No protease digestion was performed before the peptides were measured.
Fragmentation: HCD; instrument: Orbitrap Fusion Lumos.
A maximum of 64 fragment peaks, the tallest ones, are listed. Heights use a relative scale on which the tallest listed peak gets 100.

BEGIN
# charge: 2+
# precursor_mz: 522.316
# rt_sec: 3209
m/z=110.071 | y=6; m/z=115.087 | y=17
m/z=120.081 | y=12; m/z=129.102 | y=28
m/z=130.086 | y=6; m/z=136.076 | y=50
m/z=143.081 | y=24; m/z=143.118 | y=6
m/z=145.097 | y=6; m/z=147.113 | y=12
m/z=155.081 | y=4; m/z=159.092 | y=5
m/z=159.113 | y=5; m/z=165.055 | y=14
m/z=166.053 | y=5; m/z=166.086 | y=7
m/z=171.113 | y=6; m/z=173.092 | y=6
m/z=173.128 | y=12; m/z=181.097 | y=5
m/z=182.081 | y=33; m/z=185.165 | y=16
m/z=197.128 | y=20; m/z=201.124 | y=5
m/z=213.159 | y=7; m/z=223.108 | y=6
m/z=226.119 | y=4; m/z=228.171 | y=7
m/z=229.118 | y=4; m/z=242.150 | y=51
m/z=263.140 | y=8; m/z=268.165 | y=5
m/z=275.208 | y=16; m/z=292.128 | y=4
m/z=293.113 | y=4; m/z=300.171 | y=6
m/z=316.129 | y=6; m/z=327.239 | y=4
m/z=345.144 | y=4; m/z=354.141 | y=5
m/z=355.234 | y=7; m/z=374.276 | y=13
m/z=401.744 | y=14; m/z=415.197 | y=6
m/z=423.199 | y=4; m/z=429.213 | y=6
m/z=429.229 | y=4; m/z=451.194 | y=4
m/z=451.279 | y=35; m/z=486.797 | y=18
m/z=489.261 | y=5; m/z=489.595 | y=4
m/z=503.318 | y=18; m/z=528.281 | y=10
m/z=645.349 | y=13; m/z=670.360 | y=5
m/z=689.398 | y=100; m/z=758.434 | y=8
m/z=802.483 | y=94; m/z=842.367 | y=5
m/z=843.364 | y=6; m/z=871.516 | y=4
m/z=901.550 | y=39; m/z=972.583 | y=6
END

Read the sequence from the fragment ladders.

The precursor ion at m/z 522.316 carries charge 2+, so its neutral mass is 1042.617 Da.

y ladder, starting at 19.018 for water plus a proton, read from the C-terminus:
y1 147.113: +128.095 = K
y2 275.208: +128.095 = K
y3 374.276: +99.068 = V
y4 503.318: +129.042 = E
y5 689.398: +186.080 = W
y6 802.483: +113.085 = L/I
y7 901.550: +99.067 = V
y8 972.583: +71.033 = A
Last y ion to MH+: 71.04 = A

b series, reading in from the N-terminus, initial value a proton (1.007):
b2 143.081: +142.074 = possibly A + A
b3 242.150: +99.069 = V
b4 355.234: +113.084 = L/I
b6 670.360: +315.126 = a gap (could be E + W, in either order)
MH+ less water exceeds the last b ion by 355.25, corresponding to a stretch of undetermined residues

Spectrum assigned to AAVLWEVKK (calc. 1042.618 Da). Caveat: nothing in these steps tells L from I.

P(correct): 99%
Peak identities: a2 (115.09), y1-H2O (129.10), y1-NH3 (130.09), b2 (143.08), int. AV-CO (143.12), y1 (147.11), imm W (159.09), int. AV (171.11), int. VL-CO (185.17), int. EV-CO (201.12), int. VL (213.16), int. VK (228.17), int. EV (229.12), b3 (242.15), y2 (275.21), int. LW (300.17), int. WE (316.13), a4 (327.24), b4 (355.23), y3 (374.28), y6^2 (401.74), int. WEV (415.20), int. LWE (429.21), y7^2 (451.28), y8^2 (486.80), y4 (503.32), int. VLWE (528.28), b6 (670.36), y5 (689.40), y6 (802.48), y7 (901.55), y8 (972.58)